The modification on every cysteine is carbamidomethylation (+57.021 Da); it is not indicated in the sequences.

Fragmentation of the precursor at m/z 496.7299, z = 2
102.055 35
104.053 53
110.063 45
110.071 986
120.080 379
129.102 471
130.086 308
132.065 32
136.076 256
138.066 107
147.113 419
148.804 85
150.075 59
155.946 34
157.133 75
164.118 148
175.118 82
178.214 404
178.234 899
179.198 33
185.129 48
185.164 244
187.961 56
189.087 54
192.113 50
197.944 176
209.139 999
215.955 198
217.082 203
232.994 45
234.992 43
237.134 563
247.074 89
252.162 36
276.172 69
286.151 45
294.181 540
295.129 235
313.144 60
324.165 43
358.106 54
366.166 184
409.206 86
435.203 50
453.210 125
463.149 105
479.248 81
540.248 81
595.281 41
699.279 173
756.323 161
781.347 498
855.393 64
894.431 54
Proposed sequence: HVSEMDFK, 99%
Elemental formula: C43H65N11O14S
Calculated monoisotopic mass: 991.4433 Da
Error: +1.9 ppm
Matched intensity: 58%
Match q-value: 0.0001
Neutral mass: 991.445 Da
Peak assignments: 147.113 -> y1 +K; 294.181 -> y2 +F; 409.206 -> y3 +D; 540.248 -> y4 +M; 756.323 -> y6 +SE; 855.393 -> y7 +V; 237.134 -> b2 +HV; 324.165 -> b3 +S; 453.210 -> b4 +E; 699.279 -> b6 +MD; 129.102 -> y1-H2O; 130.086 -> y1-NH3; 276.172 -> y2-H2O; 435.203 -> b4-H2O; 209.139 -> a2; 189.087 -> SE-CO internal; 217.082 -> SE internal; 247.074 -> MD internal; 463.149 -> SEMD internal; 102.055 -> immonium E; 104.053 -> immonium M; 110.071 -> immonium H; 120.080 -> immonium F

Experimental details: The sample originates from Arabidopsis thaliana. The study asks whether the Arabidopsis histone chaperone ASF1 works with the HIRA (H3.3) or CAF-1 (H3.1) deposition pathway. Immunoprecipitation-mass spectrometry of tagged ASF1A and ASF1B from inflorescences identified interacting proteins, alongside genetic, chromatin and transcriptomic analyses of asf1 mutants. Sample details: strain: Col-0; method: IP-MS, 140 min gradient, Orbitrap. Peptides were generated by digestion with trypsin. MS2 fragmentation method: HCD.